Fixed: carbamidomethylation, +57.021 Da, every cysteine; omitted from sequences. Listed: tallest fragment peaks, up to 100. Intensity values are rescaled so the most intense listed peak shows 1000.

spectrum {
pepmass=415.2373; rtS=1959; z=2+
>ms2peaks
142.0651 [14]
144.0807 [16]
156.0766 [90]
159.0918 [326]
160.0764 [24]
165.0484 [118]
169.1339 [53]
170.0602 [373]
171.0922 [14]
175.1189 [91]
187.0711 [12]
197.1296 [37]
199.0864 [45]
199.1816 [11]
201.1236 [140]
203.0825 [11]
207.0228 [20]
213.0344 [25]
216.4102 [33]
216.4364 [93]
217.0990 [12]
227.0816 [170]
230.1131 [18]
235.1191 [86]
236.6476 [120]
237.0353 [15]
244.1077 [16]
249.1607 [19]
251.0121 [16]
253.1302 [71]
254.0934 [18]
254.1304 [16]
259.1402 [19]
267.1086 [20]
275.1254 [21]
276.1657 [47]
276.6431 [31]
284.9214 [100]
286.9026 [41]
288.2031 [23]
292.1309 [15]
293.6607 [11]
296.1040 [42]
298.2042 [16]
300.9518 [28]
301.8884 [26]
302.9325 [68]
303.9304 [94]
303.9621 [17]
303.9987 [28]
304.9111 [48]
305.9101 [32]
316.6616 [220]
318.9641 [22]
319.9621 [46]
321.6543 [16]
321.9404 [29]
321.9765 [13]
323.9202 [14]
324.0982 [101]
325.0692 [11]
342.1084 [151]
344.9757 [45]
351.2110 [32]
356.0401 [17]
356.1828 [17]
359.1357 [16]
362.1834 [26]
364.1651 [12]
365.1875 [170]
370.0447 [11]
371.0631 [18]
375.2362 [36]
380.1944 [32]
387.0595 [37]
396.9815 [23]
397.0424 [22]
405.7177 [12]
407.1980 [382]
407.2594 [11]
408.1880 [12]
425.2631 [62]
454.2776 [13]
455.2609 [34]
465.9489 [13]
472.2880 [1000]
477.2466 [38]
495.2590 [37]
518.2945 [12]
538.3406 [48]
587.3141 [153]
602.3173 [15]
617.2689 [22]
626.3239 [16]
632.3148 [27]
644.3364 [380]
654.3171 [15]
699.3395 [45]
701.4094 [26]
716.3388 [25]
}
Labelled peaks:
- y1+, 175.12
- y2+, 288.20
- y3+, 425.26
- y4+, 538.34
- y5+, 701.41
- y5++, 351.21
- b3+, 292.13
Candidate: GAYIHLR
Est. probability: 0.75

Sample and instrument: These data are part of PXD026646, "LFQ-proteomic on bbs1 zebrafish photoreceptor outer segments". Sample source (organism): Danio rerio. Recorded for this sample: material: photoreceptor outer segments (retina); genotype: wild type sibling; time: adult, 5 months; extract: sucrose gradient enriched outer segments. The peptides come from proteins digested with trypsin. The measurements used Q Exactive HF as the mass spectrometer and HCD for fragmentation.